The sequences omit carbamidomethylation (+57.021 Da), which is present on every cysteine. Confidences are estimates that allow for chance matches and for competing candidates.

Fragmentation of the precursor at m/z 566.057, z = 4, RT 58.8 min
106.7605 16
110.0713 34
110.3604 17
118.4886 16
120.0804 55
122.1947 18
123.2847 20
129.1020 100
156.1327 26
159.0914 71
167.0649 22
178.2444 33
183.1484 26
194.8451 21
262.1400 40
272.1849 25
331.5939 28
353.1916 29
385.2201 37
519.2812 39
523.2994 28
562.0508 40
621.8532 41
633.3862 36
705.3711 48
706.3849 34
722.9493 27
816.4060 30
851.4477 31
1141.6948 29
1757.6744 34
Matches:
1. KVSFVAHVGFLGWQSVKEDK (confidence 90%)
Mods: none
Calculated mass: 2260.2004 Da
Bond coverage: 5 of 19
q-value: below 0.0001
Order not shown by the fragments: K1-H7, V8-G12, W13-Q14, S15-V16, K17-E18, D19-K20
Peak annotations:
106.7605 16 ?
110.0713 34 H immonium
110.3604 17 ?
118.4886 16 ?
120.0804 55 F immonium
122.1947 18 ?
123.2847 20 ?
129.1020 100 y1-H2O
156.1327 26 ?
159.0914 71 W immonium
167.0649 22 ?
178.2444 33 ?
183.1484 26 ?
194.8451 21 ?
262.1400 40 y2
272.1849 25 ?
331.5939 28 ?
353.1916 29 y6^2+
385.2201 37 b7^2+
519.2812 39 y4
523.2994 28 ?
562.0508 40 ?
621.8532 41 b12^2+
633.3862 36 ?
705.3711 48 y6
706.3849 34 b13-NH3^2+
722.9493 27 ?
816.4060 30 y7-NH3
851.4477 31 ?
1141.6948 29 ?
1757.6744 34 ?

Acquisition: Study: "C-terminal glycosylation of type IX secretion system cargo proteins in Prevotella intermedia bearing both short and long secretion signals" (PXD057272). Sample from Prevotella intermedia ATCC 25611 = DSM 20706. Sample conditions: strain: ATCC 25611; medium: brain-heart infusion and tryptic soy broth with hemin, vitamin K and cysteine; time: 24 h growth. enzyme=trypsin. Measured on Orbitrap Fusion Lumos.